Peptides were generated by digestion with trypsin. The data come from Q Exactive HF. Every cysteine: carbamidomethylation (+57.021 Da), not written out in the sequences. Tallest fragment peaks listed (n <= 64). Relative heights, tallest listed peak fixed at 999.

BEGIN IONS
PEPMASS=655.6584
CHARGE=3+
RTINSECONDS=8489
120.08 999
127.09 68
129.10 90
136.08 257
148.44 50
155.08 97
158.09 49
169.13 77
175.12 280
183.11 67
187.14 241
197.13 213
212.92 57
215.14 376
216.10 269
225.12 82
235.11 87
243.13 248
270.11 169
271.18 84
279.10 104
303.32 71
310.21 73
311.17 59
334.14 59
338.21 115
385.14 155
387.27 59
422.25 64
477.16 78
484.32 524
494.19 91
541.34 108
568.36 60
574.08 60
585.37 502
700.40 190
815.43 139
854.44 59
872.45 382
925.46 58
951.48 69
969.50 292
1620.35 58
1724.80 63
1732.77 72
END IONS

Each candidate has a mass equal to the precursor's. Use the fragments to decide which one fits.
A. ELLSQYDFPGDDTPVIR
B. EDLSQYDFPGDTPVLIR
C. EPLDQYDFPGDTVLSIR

Option A, ELLSQYDFPGDDTPVIR. Ion matches (b and y): 9 for A, 1 for B and 1 for C.

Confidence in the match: firm, 99%
Identified fragments:
mz,ion
175.12,y1
387.27,y3
484.32,y4
585.37,y5
700.40,y6
815.43,y7
872.45,y8
969.50,y9
243.13,b2
158.09,y1-NH3
271.18,y2-NH3
854.44,y8-H2O
225.12,b2-H2O
338.21,b3-H2O
215.14,a2
127.09,int. PG-CO
155.08,int. PG
169.13,int. PV-CO
197.13,int. PV
216.10,int. SQ
270.11,int. PGD
279.10,int. YD
310.21,int. PVI
385.14,int. PGDD
494.19,int. SQYD
120.08,imm(F)
136.08,imm(Y)